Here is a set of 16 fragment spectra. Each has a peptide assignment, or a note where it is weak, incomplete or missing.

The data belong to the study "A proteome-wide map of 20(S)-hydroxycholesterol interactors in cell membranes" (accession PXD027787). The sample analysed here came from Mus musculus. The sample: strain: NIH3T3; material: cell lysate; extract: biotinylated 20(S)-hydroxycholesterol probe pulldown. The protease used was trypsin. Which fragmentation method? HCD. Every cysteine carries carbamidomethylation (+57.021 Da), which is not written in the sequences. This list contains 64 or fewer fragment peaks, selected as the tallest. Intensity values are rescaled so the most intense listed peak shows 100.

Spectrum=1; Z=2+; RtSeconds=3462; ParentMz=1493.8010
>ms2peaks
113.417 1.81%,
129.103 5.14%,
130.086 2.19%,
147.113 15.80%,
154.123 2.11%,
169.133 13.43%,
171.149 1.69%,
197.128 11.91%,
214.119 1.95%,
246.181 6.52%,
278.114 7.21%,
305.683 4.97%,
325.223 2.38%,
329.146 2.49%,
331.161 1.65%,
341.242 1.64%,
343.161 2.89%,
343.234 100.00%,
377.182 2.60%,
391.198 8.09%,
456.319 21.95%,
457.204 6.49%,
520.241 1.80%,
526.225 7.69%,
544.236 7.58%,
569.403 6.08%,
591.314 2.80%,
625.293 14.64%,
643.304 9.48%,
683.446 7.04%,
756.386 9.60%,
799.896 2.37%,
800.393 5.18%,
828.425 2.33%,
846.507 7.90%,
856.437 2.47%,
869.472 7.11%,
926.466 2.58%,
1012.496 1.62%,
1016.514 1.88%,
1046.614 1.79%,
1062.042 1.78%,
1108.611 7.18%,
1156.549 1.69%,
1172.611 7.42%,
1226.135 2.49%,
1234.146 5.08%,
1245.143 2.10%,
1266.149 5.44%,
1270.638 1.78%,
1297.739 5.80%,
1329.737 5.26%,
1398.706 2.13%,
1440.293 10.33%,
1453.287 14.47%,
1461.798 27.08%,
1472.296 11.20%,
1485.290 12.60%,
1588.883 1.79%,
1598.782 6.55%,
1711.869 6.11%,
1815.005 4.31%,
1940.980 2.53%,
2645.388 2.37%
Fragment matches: 147.113 [y1+], 246.181 [y2+], 343.234 [y3+], 456.319 [y4+], 569.403 [y5+], 683.446 [y6+], 846.507 [y7+], 1588.883 [y15+], 1815.005 [y17+], 1329.737 [y24++], 214.119 [b2+], 329.146 [b3+], 457.204 [b4+], 544.236 [b5+], 643.304 [b6+], 756.386 [b7+], 869.472 [b8+], 1016.514 [b9+], 1172.611 [b10+], 1398.706 [b12+], 1598.782 [b14+], 799.896 [b14++], 1711.869 [b15+], 856.437 [b15++], 1940.980 [b18+], 1266.149 [b23++], 129.103 [y1-H2O+], 130.086 [y1-NH3+], 325.223 [y3-H2O+], 1297.739 [y24-CH4SO++], 526.225 [b5-H2O+], 625.293 [b6-H2O+], 1108.611 [b10-CH4SO+], 926.466 [b17-H2O++], 1062.042 [b20-H2O++], 1461.798 [prec-CH4SO++], 1485.290 [prec-NH3++], 169.133 [internal PV-CO], 197.128 [internal PV], 278.114 [internal YN], 331.161 [internal SAAT], 343.161 [internal VDQ], 377.182 [internal VYN], 391.198 [internal YNL]
Possible peptides: {"[+43.0058]-AVDQSVLLM[+15.9949]RPEAELSAATVYNLLPVK": "probable"}
Cleavages seen: 20 of 26
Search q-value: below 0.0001
Precursor neutral mass: 2985.587 Da

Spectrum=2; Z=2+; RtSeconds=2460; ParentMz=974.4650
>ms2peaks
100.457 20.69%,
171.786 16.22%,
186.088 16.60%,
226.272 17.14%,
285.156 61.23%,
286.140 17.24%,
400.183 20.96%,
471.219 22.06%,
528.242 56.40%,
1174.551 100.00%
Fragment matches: 1174.551 [y11+], 186.088 [b2+], 285.156 [b3+], 400.183 [b4+], 471.219 [b5+], 528.242 [b6+], 286.140 [internal AVD]
Possible peptides: {"[+43.0058]-AAVDAGFVPNDMQVGQTGK": "possible"}
Precursor neutral mass: 1946.915 Da

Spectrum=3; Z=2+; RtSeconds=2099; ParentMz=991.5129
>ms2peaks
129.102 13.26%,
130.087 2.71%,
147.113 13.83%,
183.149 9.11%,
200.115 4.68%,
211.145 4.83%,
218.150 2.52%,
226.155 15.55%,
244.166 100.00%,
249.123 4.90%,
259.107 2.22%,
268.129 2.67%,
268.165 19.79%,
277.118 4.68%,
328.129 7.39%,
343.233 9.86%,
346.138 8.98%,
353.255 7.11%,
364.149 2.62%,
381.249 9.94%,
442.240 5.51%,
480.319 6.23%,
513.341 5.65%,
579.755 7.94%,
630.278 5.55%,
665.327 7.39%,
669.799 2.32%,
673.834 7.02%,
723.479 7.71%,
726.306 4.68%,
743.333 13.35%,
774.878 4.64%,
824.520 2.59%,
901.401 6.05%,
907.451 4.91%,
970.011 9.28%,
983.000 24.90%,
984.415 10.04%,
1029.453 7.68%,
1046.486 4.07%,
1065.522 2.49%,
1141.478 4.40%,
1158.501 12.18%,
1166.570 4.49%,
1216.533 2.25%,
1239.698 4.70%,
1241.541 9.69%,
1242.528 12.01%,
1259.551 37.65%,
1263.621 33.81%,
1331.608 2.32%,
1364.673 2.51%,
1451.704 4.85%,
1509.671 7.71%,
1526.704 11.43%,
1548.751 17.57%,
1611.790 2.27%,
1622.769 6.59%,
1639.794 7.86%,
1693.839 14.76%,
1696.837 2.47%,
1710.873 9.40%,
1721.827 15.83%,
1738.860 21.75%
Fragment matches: 147.113 [y1+], 244.166 [y2+], 343.233 [y3+], 513.341 [y5+], 723.479 [y7+], 824.520 [y8+], 1239.698 [y12+], 200.115 [b1+], 442.240 [b3+], 743.333 [b6+], 901.401 [b8+], 1029.453 [b9+], 1158.501 [b10+], 579.755 [b10++], 1259.551 [b11+], 630.278 [b11++], 1526.704 [b14+], 1639.794 [b15+], 1738.860 [b16+], 129.102 [y1-H2O+], 130.087 [y1-NH3+], 226.155 [y2-H2O+], 726.306 [b6-NH3+], 1141.478 [b10-NH3+], 1241.541 [b11-H2O+], 1242.528 [b11-NH3+], 669.799 [b12-H2O++], 1509.671 [b14-NH3+], 1622.769 [b15-NH3+], 1721.827 [b16-NH3+], 1611.790 [a15+], 1710.873 [a16+], 983.000 [prec-NH3++], 183.149 [internal PI-CO], 211.145 [internal PI], 268.165 [internal PIG], 381.249 [internal PIGL], 480.319 [internal PIGLV]
Possible peptides: {"[+43.0058]-RLEGEDSAQETPIGLVPK": "likely"}
Precursor neutral mass: 1981.011 Da

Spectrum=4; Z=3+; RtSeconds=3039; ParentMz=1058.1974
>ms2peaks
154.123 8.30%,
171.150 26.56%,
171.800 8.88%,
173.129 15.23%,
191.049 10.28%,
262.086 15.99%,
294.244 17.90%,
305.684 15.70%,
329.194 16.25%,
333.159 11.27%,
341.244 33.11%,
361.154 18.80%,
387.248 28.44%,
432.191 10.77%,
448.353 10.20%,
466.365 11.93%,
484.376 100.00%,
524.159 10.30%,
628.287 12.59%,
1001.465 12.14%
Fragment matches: 329.194 [y3+], 1001.465 [y9+], 191.049 [b1+], 262.086 [b2+], 361.154 [b3+], 432.191 [b4+], 333.159 [a3+]
Possible peptides: {"[+43.0058]-M[+15.9949]AVAAQEGDAHPLGALPVGTLINNVESEPGR": "possible"}
Precursor neutral mass: 3171.570 Da

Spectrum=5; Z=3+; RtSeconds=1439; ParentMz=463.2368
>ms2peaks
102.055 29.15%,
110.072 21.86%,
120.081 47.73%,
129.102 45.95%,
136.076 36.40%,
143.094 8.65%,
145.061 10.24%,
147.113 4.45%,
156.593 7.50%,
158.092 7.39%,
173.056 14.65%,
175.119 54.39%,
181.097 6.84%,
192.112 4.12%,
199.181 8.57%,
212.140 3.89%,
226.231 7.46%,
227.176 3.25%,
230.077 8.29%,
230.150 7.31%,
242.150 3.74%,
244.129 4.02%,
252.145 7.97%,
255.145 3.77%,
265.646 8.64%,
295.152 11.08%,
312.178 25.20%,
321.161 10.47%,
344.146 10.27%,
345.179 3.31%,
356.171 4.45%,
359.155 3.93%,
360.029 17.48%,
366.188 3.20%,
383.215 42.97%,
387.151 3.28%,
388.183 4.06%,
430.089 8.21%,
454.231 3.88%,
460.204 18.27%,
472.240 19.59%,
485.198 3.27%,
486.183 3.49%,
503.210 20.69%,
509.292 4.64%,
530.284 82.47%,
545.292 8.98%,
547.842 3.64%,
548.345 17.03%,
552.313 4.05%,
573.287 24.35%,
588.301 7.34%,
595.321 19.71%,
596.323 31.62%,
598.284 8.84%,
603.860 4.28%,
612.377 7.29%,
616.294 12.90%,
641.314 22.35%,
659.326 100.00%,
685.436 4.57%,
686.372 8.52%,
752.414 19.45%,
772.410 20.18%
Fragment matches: 175.119 [y1+], 312.178 [y2+], 156.593 [y2++], 383.215 [y3+], 192.112 [y3++], 530.284 [y4+], 265.646 [y4++], 659.326 [y5+], 772.410 [y6+], 145.061 [b1+], 388.183 [b3+], 503.210 [b4+], 616.294 [b5+], 158.092 [y1-NH3+], 295.152 [y2-NH3+], 366.188 [y3-NH3+], 641.314 [y5-H2O+], 321.161 [y5-H2O++], 255.145 [b2-H2O+], 485.198 [b4-H2O+], 486.183 [b4-NH3+], 598.284 [b5-H2O+], 588.301 [a5+], 199.181 [internal II-CO], 227.176 [internal II], 244.129 [internal KD], 344.146 [internal DDI], 356.171 [internal FAH], 359.155 [internal KDD], 472.240 [internal KDDI], 102.055 [imm(E)], 110.072 [imm(H)], 120.081 [imm(F)]
Possible peptides: {"[+43.0058]-TKDDIIEFAHR": "probable"}
Cleavages seen: 9 of 10
Precursor neutral mass: 1386.689 Da

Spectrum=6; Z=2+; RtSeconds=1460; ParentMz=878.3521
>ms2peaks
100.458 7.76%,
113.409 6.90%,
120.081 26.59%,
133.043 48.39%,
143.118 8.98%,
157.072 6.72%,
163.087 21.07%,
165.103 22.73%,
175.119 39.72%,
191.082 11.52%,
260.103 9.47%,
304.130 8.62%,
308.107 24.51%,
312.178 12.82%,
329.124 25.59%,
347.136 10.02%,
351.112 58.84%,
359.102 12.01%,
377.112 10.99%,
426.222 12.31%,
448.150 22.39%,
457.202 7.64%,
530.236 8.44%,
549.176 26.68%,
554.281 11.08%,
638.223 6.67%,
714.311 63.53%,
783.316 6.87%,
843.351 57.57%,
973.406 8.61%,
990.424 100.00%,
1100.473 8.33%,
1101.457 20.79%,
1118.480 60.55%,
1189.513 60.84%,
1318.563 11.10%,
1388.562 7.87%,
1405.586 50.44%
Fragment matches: 175.119 [y1+], 312.178 [y2+], 426.222 [y3+], 554.281 [y4+], 714.311 [y5+], 843.351 [y6+], 990.424 [y7+], 1118.480 [y8+], 1189.513 [y9+], 1318.563 [y10+], 1405.586 [y11+], 783.316 [y12++], 191.082 [b1+], 351.112 [b2+], 638.223 [b5+], 1100.473 [y8-H2O+], 1101.457 [y8-NH3+], 1388.562 [y11-NH3+], 549.176 [b4-H2O+], 163.087 [a1+], 359.102 [internal CSE-H2O], 377.112 [internal CSE], 448.150 [internal CSEA], 120.081 [imm(F)], 133.043 [imm(C(cam))]
Possible peptides: {"[+43.0058]-FCSEAQFECQNHR": "probable"}
Cleavages seen: 12 of 12
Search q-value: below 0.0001
Precursor neutral mass: 1754.690 Da

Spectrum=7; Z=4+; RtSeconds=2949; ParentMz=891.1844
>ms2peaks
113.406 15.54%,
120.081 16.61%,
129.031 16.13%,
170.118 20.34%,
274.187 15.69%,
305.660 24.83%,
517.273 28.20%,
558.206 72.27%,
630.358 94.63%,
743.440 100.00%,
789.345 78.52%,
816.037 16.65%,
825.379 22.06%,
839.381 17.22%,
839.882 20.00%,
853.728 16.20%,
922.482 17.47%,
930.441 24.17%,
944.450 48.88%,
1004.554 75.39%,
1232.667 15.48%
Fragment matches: -
Possible peptides: unknown
Precursor neutral mass: 3560.708 Da

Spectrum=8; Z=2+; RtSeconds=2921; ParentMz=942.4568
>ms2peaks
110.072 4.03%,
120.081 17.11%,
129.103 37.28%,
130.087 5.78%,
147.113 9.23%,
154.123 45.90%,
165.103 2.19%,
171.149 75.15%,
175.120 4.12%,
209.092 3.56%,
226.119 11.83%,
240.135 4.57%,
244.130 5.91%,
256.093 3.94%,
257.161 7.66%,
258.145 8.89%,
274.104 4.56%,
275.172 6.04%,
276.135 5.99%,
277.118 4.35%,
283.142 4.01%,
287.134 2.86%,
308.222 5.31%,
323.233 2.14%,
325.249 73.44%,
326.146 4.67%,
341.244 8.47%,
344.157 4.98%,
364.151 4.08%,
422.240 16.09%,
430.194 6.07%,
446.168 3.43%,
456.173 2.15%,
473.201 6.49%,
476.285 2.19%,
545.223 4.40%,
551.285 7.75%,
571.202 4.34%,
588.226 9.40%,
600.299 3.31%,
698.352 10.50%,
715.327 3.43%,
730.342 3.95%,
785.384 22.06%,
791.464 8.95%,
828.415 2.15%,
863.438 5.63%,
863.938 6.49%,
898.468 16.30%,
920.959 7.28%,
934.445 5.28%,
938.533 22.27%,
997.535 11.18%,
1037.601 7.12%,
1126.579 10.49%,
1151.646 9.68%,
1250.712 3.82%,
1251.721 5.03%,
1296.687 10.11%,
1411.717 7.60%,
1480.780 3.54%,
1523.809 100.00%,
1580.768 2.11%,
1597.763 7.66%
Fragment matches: 147.113 [y1+], 275.172 [y2+], 422.240 [y3+], 551.285 [y4+], 698.352 [y5+], 785.384 [y6+], 898.468 [y7+], 997.535 [y8+], 1126.579 [y9+], 1296.687 [y11+], 1411.717 [y12+], 1597.763 [y14+], 863.438 [y15++], 287.134 [b2+], 344.157 [b3+], 473.201 [b4+], 588.226 [b5+], 129.103 [y1-H2O+], 130.087 [y1-NH3+], 257.161 [y2-H2O+], 258.145 [y2-NH3+], 326.146 [b3-H2O+], 456.173 [b4-NH3+], 571.202 [b5-NH3+], 364.151 [internal SFE], 430.194 [internal KGED], 120.081 [imm(F)], 863.938 [y15++ isotope]
Possible peptides: {"[+43.0058]-DKGEDGLEVLSFEFQK": "probable"}
Cleavages seen: 14 of 15
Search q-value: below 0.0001
Precursor neutral mass: 1882.899 Da

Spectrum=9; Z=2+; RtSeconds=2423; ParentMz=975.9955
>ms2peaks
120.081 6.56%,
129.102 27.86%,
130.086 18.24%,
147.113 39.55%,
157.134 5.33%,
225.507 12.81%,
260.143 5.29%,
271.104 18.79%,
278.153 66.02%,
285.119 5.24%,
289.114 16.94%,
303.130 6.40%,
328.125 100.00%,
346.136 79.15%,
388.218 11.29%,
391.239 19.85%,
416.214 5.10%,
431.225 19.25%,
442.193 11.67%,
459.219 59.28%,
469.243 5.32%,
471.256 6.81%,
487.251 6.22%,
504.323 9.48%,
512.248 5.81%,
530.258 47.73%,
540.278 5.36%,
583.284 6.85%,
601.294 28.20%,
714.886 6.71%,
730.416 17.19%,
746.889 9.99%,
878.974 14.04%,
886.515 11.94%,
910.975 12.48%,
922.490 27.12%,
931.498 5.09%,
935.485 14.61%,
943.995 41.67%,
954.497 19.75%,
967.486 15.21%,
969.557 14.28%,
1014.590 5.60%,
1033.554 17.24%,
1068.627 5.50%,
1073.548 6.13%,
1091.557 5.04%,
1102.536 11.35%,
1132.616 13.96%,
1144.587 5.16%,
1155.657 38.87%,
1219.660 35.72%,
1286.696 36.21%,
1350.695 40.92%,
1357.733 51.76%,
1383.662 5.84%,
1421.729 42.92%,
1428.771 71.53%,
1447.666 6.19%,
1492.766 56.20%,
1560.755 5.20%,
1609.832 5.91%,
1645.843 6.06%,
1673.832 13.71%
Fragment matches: 147.113 [y1+], 278.153 [y2+], 391.239 [y3+], 504.323 [y4+], 730.416 [y6+], 886.515 [y7+], 1033.554 [y8+], 1132.616 [y9+], 1219.660 [y10+], 1350.695 [y11+], 1421.729 [y12+], 1492.766 [y13+], 746.889 [y13++], 910.975 [y17++], 289.114 [b3+], 346.136 [b4+], 459.219 [b5+], 530.258 [b6+], 601.294 [b7+], 1447.666 [b14+], 1560.755 [b15+], 1673.832 [b16+], 129.102 [y1-H2O+], 130.086 [y1-NH3+], 260.143 [y2-H2O+], 969.557 [y8-CH4SO+], 1068.627 [y9-CH4SO+], 1155.657 [y10-CH4SO+], 1286.696 [y11-CH4SO+], 1357.733 [y12-CH4SO+], 1428.771 [y13-CH4SO+], 714.886 [y13-CH4SO++], 1645.843 [y15-NH3+], 878.974 [y17-CH4SO++], 271.104 [b3-H2O+], 328.125 [b4-H2O+], 512.248 [b6-H2O+], 583.284 [b7-H2O+], 1383.662 [b14-CH4SO+], 1609.832 [b16-CH4SO+], 431.225 [a5+], 943.995 [prec-CH4SO++], 967.486 [prec-NH3++]
Possible peptides: {"[+43.0058]-SGTGIAAMSVM[+15.9949]RPELIMK": "probable"}
Cleavages seen: 15 of 17
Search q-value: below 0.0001
Precursor neutral mass: 1949.976 Da

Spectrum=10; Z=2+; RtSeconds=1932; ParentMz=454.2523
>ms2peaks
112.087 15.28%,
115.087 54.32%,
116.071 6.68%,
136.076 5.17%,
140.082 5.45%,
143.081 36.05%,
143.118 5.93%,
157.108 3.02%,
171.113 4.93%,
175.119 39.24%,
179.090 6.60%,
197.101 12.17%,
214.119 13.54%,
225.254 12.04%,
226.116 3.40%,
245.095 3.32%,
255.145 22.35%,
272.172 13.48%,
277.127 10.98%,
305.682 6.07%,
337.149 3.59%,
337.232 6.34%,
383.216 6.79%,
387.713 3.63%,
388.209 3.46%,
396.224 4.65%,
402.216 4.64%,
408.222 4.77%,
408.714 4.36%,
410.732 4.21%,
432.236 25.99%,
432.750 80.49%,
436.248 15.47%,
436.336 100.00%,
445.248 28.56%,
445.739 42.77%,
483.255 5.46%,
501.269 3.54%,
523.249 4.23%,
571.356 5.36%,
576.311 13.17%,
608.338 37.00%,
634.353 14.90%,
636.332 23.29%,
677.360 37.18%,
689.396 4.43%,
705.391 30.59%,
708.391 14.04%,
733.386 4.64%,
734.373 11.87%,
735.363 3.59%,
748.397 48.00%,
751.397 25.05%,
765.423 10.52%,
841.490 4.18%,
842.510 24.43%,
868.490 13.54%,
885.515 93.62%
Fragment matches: -
Possible peptides: no peptide assigned
Precursor neutral mass: 906.490 Da

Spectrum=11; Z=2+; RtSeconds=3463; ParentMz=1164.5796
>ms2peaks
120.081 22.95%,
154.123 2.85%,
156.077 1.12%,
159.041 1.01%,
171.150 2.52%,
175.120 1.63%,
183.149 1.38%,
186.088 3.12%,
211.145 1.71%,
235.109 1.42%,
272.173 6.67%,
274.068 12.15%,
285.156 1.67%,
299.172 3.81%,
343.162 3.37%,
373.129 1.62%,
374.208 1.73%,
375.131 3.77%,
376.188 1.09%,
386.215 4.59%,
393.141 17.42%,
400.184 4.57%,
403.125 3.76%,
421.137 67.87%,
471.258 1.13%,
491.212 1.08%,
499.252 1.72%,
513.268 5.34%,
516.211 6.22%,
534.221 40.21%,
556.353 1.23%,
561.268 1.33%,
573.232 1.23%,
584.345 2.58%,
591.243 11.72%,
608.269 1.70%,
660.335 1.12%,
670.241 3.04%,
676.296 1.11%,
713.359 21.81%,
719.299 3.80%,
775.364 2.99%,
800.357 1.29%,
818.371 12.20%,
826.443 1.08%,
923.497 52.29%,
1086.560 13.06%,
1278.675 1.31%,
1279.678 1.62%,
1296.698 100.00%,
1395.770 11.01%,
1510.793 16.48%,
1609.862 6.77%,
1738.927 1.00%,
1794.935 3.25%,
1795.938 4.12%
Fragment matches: 175.120 [y1+], 272.173 [y2+], 386.215 [y3+], 713.359 [y6+], 826.443 [y7+], 923.497 [y8+], 1086.560 [y9+], 1296.698 [y11+], 1395.770 [y12+], 1510.793 [y13+], 1609.862 [y14+], 1794.935 [y16+], 159.041 [b1+], 274.068 [b2+], 421.137 [b3+], 534.221 [b4+], 591.243 [b5+], 719.299 [b6+], 818.371 [b7+], 1279.678 [y11-NH3+], 403.125 [b3-H2O+], 516.211 [b4-H2O+], 573.232 [b5-H2O+], 800.357 [b7-H2O+], 393.141 [a3+], 183.149 [internal PL-CO], 186.088 [internal GQ], 211.145 [internal PL], 285.156 [internal GQV], 299.172 [internal LGQ], 343.162 [internal QVD], 374.208 [internal PLY], 376.188 [internal DFL], 400.184 [internal GQVD], 471.258 [internal PLYP], 584.345 [internal PLYPL], 120.081 [imm(F)], 1795.938 [y16+ isotope]
Possible peptides: {"[+43.0058]-DDFLGQVDVPLYPLPTENPR": "probable"}
Cleavages seen: 16 of 19
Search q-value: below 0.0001
Precursor neutral mass: 2327.145 Da

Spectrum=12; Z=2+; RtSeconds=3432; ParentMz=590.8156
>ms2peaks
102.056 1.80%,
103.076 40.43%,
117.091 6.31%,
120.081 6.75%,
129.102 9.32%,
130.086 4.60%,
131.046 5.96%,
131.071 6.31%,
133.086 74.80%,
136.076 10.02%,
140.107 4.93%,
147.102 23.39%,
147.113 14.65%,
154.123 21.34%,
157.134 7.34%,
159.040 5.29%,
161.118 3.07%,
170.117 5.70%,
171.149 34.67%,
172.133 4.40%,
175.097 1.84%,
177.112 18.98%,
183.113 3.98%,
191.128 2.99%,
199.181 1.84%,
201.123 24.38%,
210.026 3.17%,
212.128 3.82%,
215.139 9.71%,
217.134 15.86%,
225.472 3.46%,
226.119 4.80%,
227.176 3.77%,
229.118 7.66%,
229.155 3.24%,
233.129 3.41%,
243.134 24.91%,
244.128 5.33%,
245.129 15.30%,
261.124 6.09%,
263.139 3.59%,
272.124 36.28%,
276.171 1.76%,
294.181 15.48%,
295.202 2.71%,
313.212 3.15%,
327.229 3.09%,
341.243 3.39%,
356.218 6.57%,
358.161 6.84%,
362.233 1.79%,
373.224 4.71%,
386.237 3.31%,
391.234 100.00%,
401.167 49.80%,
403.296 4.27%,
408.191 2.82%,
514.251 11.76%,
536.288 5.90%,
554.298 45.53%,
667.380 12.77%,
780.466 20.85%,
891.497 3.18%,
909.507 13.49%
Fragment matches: 147.113 [y1+], 294.181 [y2+], 391.234 [y3+], 554.298 [y4+], 667.380 [y5+], 780.466 [y6+], 909.507 [y7+], 159.040 [b1+], 272.124 [b2+], 401.167 [b3+], 514.251 [b4+], 129.102 [y1-H2O+], 130.086 [y1-NH3+], 276.171 [y2-H2O+], 373.224 [y3-H2O+], 536.288 [y4-H2O+], 891.497 [y7-H2O+], 131.046 [a1+], 244.128 [a2+], 199.181 [internal LL-CO], 215.139 [internal LE-CO], 217.134 [internal PF-CO], 227.176 [internal LL], 233.129 [internal YP-CO], 243.134 [internal LE], 245.129 [internal PF], 261.124 [internal YP], 356.218 [internal LEL], 408.191 [internal YPF], 102.056 [imm(E)], 120.081 [imm(F)], 136.076 [imm(Y)]
Possible peptides: {"[+43.0058]-DLELLYPFK": "probable"}
Cleavages seen: 8 of 8
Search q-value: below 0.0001
Precursor neutral mass: 1179.617 Da

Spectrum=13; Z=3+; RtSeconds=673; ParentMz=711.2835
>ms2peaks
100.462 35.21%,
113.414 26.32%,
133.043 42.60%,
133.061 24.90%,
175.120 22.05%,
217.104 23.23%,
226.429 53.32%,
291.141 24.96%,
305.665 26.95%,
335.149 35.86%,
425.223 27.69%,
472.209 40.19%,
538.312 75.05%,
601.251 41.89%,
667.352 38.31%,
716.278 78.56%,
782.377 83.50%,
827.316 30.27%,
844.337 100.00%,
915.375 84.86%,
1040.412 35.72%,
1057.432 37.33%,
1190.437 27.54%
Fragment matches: 175.120 [y1+], 335.149 [y2+], 472.209 [y3+], 601.251 [y4+], 716.278 [y5+], 844.337 [y6+], 915.375 [y7+], 1190.437 [y9+], 425.223 [b4+], 538.312 [b5+], 667.352 [b6+], 782.377 [b7+], 1057.432 [b9+], 827.316 [y6-NH3+], 1040.412 [b9-NH3+], 133.043 [imm(C(cam))]
Possible peptides: {"[+43.0058]-RGPALEDCDCAQDEHCR": "likely"}
Precursor neutral mass: 2130.829 Da

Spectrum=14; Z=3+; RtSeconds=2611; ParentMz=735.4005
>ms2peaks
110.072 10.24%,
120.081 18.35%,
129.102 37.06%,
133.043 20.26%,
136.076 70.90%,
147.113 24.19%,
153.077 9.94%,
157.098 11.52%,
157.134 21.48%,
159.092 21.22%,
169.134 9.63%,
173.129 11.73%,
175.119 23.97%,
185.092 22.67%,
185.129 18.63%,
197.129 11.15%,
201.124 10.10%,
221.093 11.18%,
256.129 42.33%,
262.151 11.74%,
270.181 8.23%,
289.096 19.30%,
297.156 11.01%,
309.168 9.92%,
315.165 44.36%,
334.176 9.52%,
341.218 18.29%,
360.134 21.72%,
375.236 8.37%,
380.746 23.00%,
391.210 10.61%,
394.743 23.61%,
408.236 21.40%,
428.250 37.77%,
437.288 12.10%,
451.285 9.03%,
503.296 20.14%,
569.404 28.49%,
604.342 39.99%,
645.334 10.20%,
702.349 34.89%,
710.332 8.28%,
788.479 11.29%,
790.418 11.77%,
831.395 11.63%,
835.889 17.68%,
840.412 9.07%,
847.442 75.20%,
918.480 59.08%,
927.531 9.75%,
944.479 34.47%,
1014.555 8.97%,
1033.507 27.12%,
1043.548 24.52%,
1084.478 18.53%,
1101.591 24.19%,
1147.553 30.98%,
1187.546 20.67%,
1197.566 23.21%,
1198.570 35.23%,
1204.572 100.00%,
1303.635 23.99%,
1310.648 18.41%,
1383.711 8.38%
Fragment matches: 175.119 [y1+], 262.151 [y2+], 375.236 [y3+], 503.296 [y4+], 604.342 [y5+], 790.418 [y6+], 847.442 [y7+], 918.480 [y8+], 1033.507 [y9+], 1147.553 [y10+], 1204.572 [y11+], 1303.635 [y12+], 309.168 [b2+], 408.236 [b3+], 788.479 [b7+], 394.743 [b7++], 451.285 [b8++], 1187.546 [y11-NH3+], 391.210 [b3-NH3+], 153.077 [a1+], 270.181 [internal LVG], 341.218 [internal ALVG], 110.072 [imm(H)], 159.092 [imm(W)]
Possible peptides: {"[+43.0058]-HKVPVIALVGNDAGWTQISR": "probable"}
Cleavages seen: 15 of 19
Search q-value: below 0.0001
Precursor neutral mass: 2203.180 Da

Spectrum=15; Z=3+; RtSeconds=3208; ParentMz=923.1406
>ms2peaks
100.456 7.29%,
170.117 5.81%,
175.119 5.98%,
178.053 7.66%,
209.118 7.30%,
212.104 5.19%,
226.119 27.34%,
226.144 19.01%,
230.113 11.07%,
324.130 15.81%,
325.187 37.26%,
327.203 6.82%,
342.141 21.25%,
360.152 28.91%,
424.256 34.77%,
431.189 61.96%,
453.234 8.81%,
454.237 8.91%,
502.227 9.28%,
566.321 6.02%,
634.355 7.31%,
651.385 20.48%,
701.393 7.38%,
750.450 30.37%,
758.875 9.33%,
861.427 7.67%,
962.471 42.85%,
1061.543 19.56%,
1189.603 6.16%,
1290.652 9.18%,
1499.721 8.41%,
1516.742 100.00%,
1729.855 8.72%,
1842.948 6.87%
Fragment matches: 175.119 [y1+], 701.393 [y6+], 861.427 [y7+], 962.471 [y8+], 1061.543 [y9+], 1189.603 [y10+], 1290.652 [y11+], 1516.742 [y13+], 758.875 [y13++], 1729.855 [y15+], 1842.948 [y16+], 360.152 [b3+], 431.189 [b4+], 502.227 [b5+], 1499.721 [y13-NH3+], 342.141 [b3-H2O+], 212.104 [internal TQ-H2O], 226.119 [internal PQ], 230.113 [internal TQ], 325.187 [internal PQV], 327.203 [internal QVV], 424.256 [internal PQVV], 651.385 [internal PQVVLN]
Possible peptides: {"[+43.0058]-STQAAPQVVLNVPETQVTCLENGLR": "probable"}
Cleavages seen: 13 of 24
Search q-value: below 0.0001
Precursor neutral mass: 2766.400 Da

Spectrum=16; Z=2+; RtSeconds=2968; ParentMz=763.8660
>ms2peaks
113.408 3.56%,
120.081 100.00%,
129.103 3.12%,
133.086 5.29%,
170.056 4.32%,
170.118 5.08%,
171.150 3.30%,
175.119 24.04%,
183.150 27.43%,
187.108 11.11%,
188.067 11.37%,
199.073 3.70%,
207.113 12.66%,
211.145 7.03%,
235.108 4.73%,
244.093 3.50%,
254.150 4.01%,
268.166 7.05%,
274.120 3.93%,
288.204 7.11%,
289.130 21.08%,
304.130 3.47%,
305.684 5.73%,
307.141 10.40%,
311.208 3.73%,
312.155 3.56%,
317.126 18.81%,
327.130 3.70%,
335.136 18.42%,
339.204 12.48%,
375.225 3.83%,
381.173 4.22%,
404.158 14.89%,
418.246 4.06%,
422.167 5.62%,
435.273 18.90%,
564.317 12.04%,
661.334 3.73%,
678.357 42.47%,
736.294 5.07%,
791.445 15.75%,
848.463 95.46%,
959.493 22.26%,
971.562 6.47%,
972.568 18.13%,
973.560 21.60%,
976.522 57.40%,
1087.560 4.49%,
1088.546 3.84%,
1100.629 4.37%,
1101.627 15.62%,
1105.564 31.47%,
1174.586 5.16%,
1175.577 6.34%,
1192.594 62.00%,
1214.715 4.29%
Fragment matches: 175.119 [y1+], 288.204 [y2+], 435.273 [y3+], 564.317 [y4+], 678.357 [y5+], 791.445 [y6+], 848.463 [y7+], 976.522 [y8+], 1105.564 [y9+], 1192.594 [y10+], 188.067 [b2+], 335.136 [b3+], 422.167 [b4+], 736.294 [b7+], 418.246 [y3-NH3+], 661.334 [y5-NH3+], 959.493 [y8-NH3+], 1087.560 [y9-H2O+], 1088.546 [y9-NH3+], 1174.586 [y10-H2O+], 1175.577 [y10-NH3+], 170.056 [b2-H2O+], 317.126 [b3-H2O+], 404.158 [b4-H2O+], 307.141 [a3+], 207.113 [internal SF-CO], 235.108 [internal SF], 244.093 [internal NE], 120.081 [imm(F)]
Possible peptides: {"[+43.0058]-GSFSEQGINEFLR": "probable"}
Cleavages seen: 11 of 12
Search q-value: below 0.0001
Precursor neutral mass: 1525.717 Da